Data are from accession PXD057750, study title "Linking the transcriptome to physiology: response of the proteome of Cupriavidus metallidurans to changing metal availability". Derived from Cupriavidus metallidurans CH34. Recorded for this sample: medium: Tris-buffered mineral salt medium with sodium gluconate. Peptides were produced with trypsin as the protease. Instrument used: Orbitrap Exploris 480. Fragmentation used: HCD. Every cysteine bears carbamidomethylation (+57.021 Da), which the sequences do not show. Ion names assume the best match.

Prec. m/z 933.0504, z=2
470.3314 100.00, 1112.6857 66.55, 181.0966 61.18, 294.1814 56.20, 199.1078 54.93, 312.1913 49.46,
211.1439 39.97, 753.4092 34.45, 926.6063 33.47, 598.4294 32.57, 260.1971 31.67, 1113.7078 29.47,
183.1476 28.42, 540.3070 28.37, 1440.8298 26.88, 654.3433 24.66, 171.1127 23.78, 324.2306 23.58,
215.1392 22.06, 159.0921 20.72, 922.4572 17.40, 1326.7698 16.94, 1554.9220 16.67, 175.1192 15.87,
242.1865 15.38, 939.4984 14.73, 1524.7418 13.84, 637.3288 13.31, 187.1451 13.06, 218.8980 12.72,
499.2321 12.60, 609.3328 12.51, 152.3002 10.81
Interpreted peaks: y2 260.1971; y4 470.3314; y5 598.4294; y8 926.6063; y9 1112.6857; y12 1440.8298; b2 199.1078; b3 312.1913; b5 540.3070; b6 654.3433; b7 753.4092; b8 939.4984; y2-H2O 242.1865; b2-H2O 181.0966; b3-H2O 294.1814; b6-NH3 637.3288; b8-NH3 922.4572; a2 171.1127; internal PL-CO 183.1476; internal TL-CO 187.1451; internal PL 211.1439; internal TL 215.1392; internal PLL 324.2306; imm(W) 159.0921
Proposed sequence: PTLLDNVWSQLKPLLK (confidence 0.99)
PTMs: none; Calculated mass: 1864.0822 Da; Precursor error: +2.2 ppm; Share of listed intensity explained: 85%; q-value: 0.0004; Protein's organism: Cupriavidus metallidurans; Cleavage: one end was not made by the enzyme; Order not fixed by the main ion series: P1-T2, S9-L11, P13-L14, L15-K16